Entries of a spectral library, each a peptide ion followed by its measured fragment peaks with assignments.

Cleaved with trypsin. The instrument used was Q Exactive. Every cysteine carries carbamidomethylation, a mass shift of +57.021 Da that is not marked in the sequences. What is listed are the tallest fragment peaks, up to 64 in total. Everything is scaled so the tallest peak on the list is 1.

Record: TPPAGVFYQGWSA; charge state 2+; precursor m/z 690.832
120.081=0.09 F immonium
129.102=0.06
130.065=0.36
132.081=0.08
136.076=0.14 Y immonium
157.133=0.06
159.076=0.05 y2-H2O+
159.092=0.78 W immonium
166.086=0.09
171.113=0.17 a2+
171.149=0.15
177.087=0.41 y2+
185.165=0.20
187.086=0.09
187.144=0.06
199.108=0.11 b2+
199.144=0.16
203.103=0.07
213.160=0.97
215.103=0.12
216.113=0.13
226.144=0.30
227.128=0.06
244.108=0.19
244.154=0.05
263.102=0.06
266.136=0.09
267.207=0.08
281.113=0.29
292.129=0.11
312.228=1.00
314.171=0.27
323.170=0.06 int. PPAG
325.128=0.06
325.187=0.07 int. PAGV
331.139=0.05 int. GWS
363.167=0.06 y3+
373.164=0.06
380.181=0.14
383.302=0.10
394.245=0.07
402.178=0.07 y4-H2O+
411.296=0.12
417.212=0.07
422.239=0.18 int. PPAGV
427.255=0.07
472.255=0.06 int. PAGVF
479.252=0.07
505.275=0.08 b6-H2O+
510.256=0.07
523.287=0.20 b6+
526.323=0.06
569.309=0.09 int. PPAGVF
652.345=0.10 b7-H2O+
670.356=0.24 b7+
732.371=0.08
815.408=0.05 b8-H2O+
833.418=0.20 b8+
860.432=0.07
961.473=0.20 b9+
1000.488=0.14 b10-H2O+
1018.498=0.48 b10+
1144.540=0.06
1186.570=0.06 b11-H2O+
Conf.: very high, 99%

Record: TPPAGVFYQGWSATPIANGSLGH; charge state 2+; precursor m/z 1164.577
156.077=0.23 y1+
171.113=0.25 a2+
199.108=0.13 b2+
213.098=0.31 y2+
266.136=0.12
266.150=0.06 int. PPA
278.150=0.06 b3-H2O+
296.159=0.05 b3+
297.192=0.05
325.186=0.07 int. PAGV
326.183=0.12 y3+
367.198=0.10 b4+
413.214=0.07 y4+
422.239=0.16 int. PPAGV
424.219=0.08 b5+
470.235=0.18 y5+
495.292=0.06 a6+
505.276=0.15 b6-H2O+
523.287=0.32 b6+
569.309=0.13 int. PPAGVF
584.279=0.26 y6+
626.328=0.05
640.294=0.05
652.347=0.12 b7-H2O+
655.315=0.40 y7+
670.354=0.19 b7+
704.291=0.08
815.408=0.08 b8-H2O+
817.376=0.08
833.418=0.14 b8+
847.436=0.05 y9-H2O+
860.428=0.06
865.452=1.00 y9+
943.464=0.08 b9-H2O+
961.478=0.21 b9+
966.500=0.28 y10+
1000.484=0.06 b10-H2O+
1006.475=0.06
1018.495=0.07 b10+
1037.537=0.17 y11+
1057.014=0.06 y21-NH3++
1065.523=0.18 y21++
1114.048=0.34 y22++
1124.566=0.30 y12+
1155.571=0.12 precursor-H2O++
1204.575=0.11 b11+
1291.608=0.07 b12+
1310.652=0.15 y13+
1344.641=0.08 b13-H2O+
1362.645=0.10 b13+
1367.669=0.43 y14+
1445.683=0.09 b14-H2O+
1446.685=0.11 b14-H2O+ isotope
1463.695=0.18 b14+
1477.717=0.05 y15-H2O+
1478.705=0.14 y15-NH3+
1495.732=0.06 y15+
1658.793=0.21 y16+
1673.825=0.09 b16+
1787.844=0.05 y17-H2O+
1805.860=0.29 y17+
1961.946=0.10 y19+
2032.967=0.05
2130.051=0.22 y21+
Conf.: very high, 99%

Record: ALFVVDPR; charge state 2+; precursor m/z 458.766
120.081=0.19 F immonium
129.102=0.06
132.081=0.04
133.061=0.14
140.143=0.02
147.113=0.02
149.045=0.11
157.134=0.19 a2+
159.092=0.03
167.055=0.19
175.119=0.06 y1+
183.149=0.06
185.128=0.11 b2+
185.165=0.05
187.071=0.05
187.086=0.02
201.123=0.03
204.098=0.07
211.144=0.04
213.160=0.03
214.144=0.02
216.113=0.05
219.149=0.13
221.084=0.09
225.043=0.32
226.119=0.02
227.022=0.03
229.118=0.03
233.164=0.03
239.095=0.31
244.093=0.03
244.108=0.05
247.129=0.03
247.144=0.06
253.191=0.06
255.145=0.03 y2-NH3+
261.157=0.02
271.202=0.03
272.171=1.00 y2+
281.051=0.03
282.181=0.04
287.175=0.03
295.103=0.09
299.062=0.33
313.113=0.04
328.186=0.02
332.197=0.08 b3+
355.070=0.02
369.122=0.05
376.709=0.02
379.716=0.04
399.713=0.02
414.234=0.08
414.717=0.07
432.220=0.10
440.312=0.27
485.215=0.02
486.267=0.08 y4+
503.225=0.02
531.289=0.04
585.335=0.11 y5+
627.192=0.02
628.189=0.03
732.403=0.19 y6+
Conf.: very high, 98%